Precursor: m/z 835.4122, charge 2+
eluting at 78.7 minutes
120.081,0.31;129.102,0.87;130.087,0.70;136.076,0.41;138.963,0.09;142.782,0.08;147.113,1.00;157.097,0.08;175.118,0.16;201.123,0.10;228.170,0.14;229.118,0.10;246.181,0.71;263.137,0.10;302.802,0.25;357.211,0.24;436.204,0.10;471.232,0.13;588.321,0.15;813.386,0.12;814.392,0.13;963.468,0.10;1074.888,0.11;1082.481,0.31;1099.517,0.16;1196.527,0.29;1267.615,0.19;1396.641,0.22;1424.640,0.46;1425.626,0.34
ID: [-17.0265]-QDVPSFRPGDNVEVK
Estimated probability: 0.90
Theoretical neutral mass: 1668.8107 Da
Organism: Proteus mirabilis
Neutral mass: 1668.810 Da
Stretches of unproven order: Q1-R7, P8-D10, V12-E13
Fragment matches: 147.113 (y1), 129.102 (y1-H2O), 246.181 (y2), 130.087 (y1-NH3), 1424.640 (b13), 1082.481 (b10), 120.081 (Imm-F), 1196.527 (b11), 357.211 (y3-H2O), 1396.641 (a13), 228.170 (y2-H2O), 814.392 (b7+i), 813.386 (b7), 201.123 (internal-VE-CO), 229.118 (internal-VE)

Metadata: Species in the dataset: Candida albicans and Proteus mirabilis HI4320. Sample details: strain: HI4320; medium: KBM cell culture medium; treatment: none (unconditioned medium); time: 5 h. The proteins underwent trypsin digestion. For these measurements the instrument was Q Exactive HF.